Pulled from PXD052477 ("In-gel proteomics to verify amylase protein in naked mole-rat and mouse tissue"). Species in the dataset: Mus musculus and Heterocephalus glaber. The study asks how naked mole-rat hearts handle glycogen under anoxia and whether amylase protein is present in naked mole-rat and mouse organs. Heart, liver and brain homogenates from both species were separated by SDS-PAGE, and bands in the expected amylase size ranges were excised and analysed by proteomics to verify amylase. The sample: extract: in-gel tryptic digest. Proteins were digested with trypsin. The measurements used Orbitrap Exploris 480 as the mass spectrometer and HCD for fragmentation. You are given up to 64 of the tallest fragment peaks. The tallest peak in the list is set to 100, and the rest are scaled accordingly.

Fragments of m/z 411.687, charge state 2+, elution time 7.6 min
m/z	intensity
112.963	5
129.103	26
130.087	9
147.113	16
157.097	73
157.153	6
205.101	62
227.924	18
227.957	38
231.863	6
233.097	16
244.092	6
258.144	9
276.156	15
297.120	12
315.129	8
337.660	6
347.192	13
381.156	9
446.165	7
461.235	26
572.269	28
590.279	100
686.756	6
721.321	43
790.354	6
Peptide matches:
1. TMENAEK: 0.99
Formula: C32H55N9O14S; Observed mass: 821.359 Da
Identified fragments:
112.963	5	none
129.103	26	y_1-H2O
130.087	9	y_1-NH3
147.113	16	y_1
157.097	73	none
157.153	6	none
205.101	62	a_2
227.924	18	none
227.957	38	none
231.863	6	none
233.097	16	b_2
244.092	6	int. EN
258.144	9	y_2-H2O
276.156	15	y_2
297.120	12	int. ENA-H2O
315.129	8	int. ENA
337.660	6	none
347.192	13	y_3
381.156	9	none
446.165	7	none
461.235	26	y_4
572.269	28	y_5-H2O
590.279	100	y_5
686.756	6	none
721.321	43	y_6
790.354	6	none